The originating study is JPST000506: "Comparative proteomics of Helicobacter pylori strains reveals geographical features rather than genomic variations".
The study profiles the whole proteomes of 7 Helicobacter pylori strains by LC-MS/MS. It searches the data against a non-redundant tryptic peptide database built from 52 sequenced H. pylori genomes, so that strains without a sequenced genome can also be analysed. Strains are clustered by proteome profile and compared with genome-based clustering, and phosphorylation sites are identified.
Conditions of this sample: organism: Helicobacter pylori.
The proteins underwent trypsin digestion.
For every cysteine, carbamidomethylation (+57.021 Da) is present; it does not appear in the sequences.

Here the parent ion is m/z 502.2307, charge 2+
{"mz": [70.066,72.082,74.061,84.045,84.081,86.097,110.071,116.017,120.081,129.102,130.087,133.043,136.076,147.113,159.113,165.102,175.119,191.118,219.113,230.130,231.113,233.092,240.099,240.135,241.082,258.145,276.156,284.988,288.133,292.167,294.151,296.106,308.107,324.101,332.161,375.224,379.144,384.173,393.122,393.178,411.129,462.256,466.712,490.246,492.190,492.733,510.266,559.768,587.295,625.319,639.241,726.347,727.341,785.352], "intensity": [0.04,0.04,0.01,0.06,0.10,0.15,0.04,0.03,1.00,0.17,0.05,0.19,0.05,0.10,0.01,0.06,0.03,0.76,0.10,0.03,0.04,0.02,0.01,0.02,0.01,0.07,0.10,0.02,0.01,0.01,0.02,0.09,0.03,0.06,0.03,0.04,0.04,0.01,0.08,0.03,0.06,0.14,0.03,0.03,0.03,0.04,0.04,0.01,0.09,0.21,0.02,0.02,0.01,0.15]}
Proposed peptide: AFCYSVEK
Estimated confidence: 0.99
Other contenders: nothing close
Modifications: only the fixed ones; Formula: C45H66N10O14S; Calculated mass: 1002.4481 Da; Mass error: -1.2 ppm; Matched intensity: 78%; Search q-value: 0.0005; Precursor neutral mass: 1002.447 Da; Residues whose order the peaks leave open: none
Fragment annotation:
72.082: immonium V
84.045: immonium E-H2O
84.081: immonium K-NH3
120.081: immonium F
129.102: y1-H2O
130.087: y1-NH3
133.043: immonium C(cam)
136.076: immonium Y
147.113: y1
191.118: a2
219.113: b2
258.145: y2-H2O
276.156: y2
296.106: internal CY-CO
308.107: internal FC
324.101: internal CY
375.224: y3
379.144: b3
384.173: y6-H2O(2+)
393.178: y6(2+)
462.256: y4
466.712: y7(2+)
625.319: y5
785.352: y6